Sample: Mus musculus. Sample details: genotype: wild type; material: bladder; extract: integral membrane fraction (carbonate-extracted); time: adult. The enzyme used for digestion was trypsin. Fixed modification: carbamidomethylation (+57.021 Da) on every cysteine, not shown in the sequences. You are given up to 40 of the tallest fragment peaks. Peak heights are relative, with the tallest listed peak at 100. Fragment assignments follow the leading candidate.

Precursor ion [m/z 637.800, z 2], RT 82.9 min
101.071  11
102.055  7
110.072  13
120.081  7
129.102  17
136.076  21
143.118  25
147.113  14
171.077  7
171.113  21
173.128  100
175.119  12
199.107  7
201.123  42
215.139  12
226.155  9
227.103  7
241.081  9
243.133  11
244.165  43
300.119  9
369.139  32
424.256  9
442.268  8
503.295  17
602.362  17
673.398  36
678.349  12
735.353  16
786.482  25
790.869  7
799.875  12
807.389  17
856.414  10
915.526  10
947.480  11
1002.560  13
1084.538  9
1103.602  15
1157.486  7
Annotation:
147.113 y1 +K
678.349 y6
807.389 y7 +E
241.081 b2 +(pyro)-QE
369.139 b3 +Q
129.102 y1-H2O
201.123 y2-NH3
101.071 Imm-Q
102.055 Imm-E
Candidates, best first:
1. (pyro)-QEQVEMESLAK 0.99
Molecular formula: C53H87N13O21S | Theoretical neutral mass: 1273.5860 Da | Explained intensity: 23% | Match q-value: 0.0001 | Protein: MICOS complex subunit Mic60 (Immt, Q8CAQ8) | Protein positions: 211-221 | Organism: Mus musculus | Measured neutral mass: 1273.585 Da | Stretches of unproven order: Q1-E2, M6-A10
Likely interfering peptide: AVTSEIAVLQSR/2 at m/z 637.36, with b2 171.113, y1 175.119, y4 503.295, y5 602.362, y6 673.398, y7 786.482, y8 915.526, y9 1002.560, y10 1103.602